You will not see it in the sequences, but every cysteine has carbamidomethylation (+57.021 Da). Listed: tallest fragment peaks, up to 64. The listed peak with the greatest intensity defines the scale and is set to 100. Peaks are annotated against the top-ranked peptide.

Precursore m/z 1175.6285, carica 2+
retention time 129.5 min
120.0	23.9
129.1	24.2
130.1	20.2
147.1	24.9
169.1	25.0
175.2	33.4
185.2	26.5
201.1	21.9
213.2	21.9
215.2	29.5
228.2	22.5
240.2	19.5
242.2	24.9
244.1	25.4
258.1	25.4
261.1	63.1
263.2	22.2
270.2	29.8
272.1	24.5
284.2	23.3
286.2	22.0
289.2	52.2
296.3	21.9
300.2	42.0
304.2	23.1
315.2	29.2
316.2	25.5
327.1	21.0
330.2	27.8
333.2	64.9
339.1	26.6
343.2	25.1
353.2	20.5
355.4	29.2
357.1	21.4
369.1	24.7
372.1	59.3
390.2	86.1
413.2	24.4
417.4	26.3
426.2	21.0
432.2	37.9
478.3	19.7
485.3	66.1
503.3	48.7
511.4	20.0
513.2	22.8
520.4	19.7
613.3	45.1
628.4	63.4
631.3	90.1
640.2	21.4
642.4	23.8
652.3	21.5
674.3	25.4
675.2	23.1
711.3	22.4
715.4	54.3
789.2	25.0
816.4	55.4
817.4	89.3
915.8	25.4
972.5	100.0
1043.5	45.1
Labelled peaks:
m/z 147.1: y1
m/z 333.2: y2
m/z 432.2: y3
m/z 628.4: y5
m/z 715.4: y6
m/z 816.4: y7
m/z 972.5: y9
m/z 1043.5: y10
m/z 289.2: b2
m/z 390.2: b3
m/z 503.3: b4
m/z 631.3: b5
m/z 817.4: b6
m/z 129.1: y1-H2O
m/z 315.2: y2-H2O
m/z 372.1: b3-H2O
m/z 485.3: b4-H2O
m/z 613.3: b5-H2O
m/z 261.1: a2
m/z 120.0: Imm-F
Assignment: [Delta:H(2)C(2)]-VYTLQWFETLAGVTSPVVWK
Estimated confidence: 90%
Modifications: an acetaldehyde adduct on the N-terminus; Calculated monoisotopic mass: 2349.2409 Da; Mass error: +0.7 ppm; Intensity explained: 51%; Organism: Salmonella phage; Order taken from the database: V1-Y2, F7-L10, G12-V13, P16-V17

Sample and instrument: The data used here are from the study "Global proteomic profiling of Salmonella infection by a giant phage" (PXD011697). organism=Salmonella phage SPN3US. Experimental condition: material: cells; medium: M9CA medium with glucose. The proteins had been digested by trypsin. Instrument: Orbitrap Fusion Lumos. Fragments were measured at unit resolution, so match them within 0.5 m/z.